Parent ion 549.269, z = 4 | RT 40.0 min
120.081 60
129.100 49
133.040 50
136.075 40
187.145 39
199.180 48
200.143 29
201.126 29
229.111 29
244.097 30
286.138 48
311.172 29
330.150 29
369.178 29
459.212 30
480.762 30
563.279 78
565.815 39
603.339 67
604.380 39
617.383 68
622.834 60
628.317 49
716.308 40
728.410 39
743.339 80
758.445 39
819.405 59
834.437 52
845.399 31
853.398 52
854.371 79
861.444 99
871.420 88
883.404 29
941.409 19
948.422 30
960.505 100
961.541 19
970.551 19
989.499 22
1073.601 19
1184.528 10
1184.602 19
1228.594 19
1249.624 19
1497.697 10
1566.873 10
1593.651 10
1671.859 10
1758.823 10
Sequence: M(ox)TVEEAC(cam)LNGLVDEADKKR (90%)
Modified residues: oxidation on M1 and carbamidomethylation on C7; Elemental formula: C89H152N26O34S2; Calculated mass: 2193.0406 Da; Intensity explained: 25%; Bond coverage: 6 of 18; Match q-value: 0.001; Observed mass: 2193.047 Da; Order taken from the database: M1-L8, D13-E14, A15-R19
Peaks accounted for:
330.150: b3-H2O+
459.212: int(TVEE)
480.762: y8++
565.815: y10++
617.383: y5+
622.834: y11++
728.410: y6-H2O+
861.444: y7+
960.505: y8+
1073.601: y9+

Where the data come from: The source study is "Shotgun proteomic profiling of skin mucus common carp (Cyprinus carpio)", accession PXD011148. The sample was taken from Cyprinus carpio. The protein sample was treated with trypsin for digestion. The mass spectrometer was TripleTOF 5600.